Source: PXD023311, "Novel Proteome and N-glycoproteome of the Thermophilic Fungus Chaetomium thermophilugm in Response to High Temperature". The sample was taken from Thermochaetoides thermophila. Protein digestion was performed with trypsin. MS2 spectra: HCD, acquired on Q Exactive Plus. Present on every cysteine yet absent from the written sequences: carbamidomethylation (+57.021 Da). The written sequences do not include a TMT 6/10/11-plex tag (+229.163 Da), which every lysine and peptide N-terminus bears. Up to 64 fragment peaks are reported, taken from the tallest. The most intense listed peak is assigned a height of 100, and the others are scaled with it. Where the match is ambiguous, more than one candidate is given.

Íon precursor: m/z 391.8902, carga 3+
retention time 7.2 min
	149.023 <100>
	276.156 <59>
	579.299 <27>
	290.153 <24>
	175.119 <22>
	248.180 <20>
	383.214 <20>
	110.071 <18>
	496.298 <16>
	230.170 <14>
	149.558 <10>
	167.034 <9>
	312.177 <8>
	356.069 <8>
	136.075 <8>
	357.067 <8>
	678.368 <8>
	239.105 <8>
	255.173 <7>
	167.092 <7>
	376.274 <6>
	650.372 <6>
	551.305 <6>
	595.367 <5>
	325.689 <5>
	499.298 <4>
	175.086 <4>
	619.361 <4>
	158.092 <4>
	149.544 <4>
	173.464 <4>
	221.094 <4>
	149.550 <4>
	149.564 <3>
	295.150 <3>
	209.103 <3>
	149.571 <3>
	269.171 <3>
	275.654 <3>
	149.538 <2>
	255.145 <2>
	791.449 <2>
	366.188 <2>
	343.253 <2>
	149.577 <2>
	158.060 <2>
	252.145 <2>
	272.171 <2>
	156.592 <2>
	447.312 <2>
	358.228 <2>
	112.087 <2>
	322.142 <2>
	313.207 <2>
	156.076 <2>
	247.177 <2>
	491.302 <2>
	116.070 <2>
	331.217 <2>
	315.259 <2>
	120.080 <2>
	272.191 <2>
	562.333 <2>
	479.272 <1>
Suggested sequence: YADVLAHR
Confidence in the match: low
Other possibilities: YADLVAHR (very low)
Matched peaks (best match):
175.119,y1
312.177,y2
156.592,y2^2+
383.214,y3
496.298,y4
595.367,y5
579.299,b3
678.368,b4
791.449,b5
158.092,y1-17
295.150,y2-17
366.188,y3-17
479.272,y4-17
551.305,a3
650.372,a4
110.071,imm. H
112.087,imm. R-17
136.075,imm. Y
230.170,tag ion